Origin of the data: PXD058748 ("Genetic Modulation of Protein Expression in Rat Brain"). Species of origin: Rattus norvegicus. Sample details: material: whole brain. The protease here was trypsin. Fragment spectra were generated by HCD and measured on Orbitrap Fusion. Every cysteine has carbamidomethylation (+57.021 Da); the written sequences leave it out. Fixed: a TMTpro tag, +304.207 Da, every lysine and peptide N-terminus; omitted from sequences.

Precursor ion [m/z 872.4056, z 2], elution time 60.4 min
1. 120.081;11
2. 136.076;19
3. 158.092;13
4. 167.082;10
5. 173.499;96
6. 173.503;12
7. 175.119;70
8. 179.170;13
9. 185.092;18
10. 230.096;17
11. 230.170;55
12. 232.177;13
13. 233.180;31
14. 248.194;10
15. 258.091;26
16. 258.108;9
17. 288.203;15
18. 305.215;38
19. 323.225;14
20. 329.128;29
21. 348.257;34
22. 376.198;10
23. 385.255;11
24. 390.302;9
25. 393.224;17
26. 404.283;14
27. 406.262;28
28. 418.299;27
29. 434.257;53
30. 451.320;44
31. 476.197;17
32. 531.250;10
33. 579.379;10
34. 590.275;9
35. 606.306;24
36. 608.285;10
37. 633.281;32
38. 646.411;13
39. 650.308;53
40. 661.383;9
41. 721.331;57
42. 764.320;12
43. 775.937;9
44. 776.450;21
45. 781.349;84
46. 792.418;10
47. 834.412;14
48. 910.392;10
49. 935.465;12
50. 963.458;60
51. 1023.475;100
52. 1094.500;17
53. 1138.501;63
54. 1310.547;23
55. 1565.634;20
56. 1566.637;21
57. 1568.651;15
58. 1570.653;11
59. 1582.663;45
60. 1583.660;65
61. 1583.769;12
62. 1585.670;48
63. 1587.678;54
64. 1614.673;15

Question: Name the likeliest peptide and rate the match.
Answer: {"EGDDIEMPCAFR": 0.99}

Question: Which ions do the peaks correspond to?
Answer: 1023.475 -> y8; 781.349 -> y6; 175.119 -> y1; 1138.501 -> y9; 963.458 -> b6; 721.331 -> b4; 434.257 -> b1; 650.308 -> y5; 305.215 -> cleaved tag; 633.281 -> y5-NH3; 329.128 -> int(PCA); 406.262 -> a1; 258.091 -> int(PC); 606.306 -> b3; 1310.547 -> y11; 1094.500 -> b7; 230.096 -> int(PC-CO); 476.197 -> int(PCAF); 393.224 -> y3; 834.412 -> b5; 158.092 -> y1-NH3; 764.320 -> y6-NH3; 935.465 -> a6; 120.081 -> Imm-F; 376.198 -> y3-NH3; 910.392 -> y7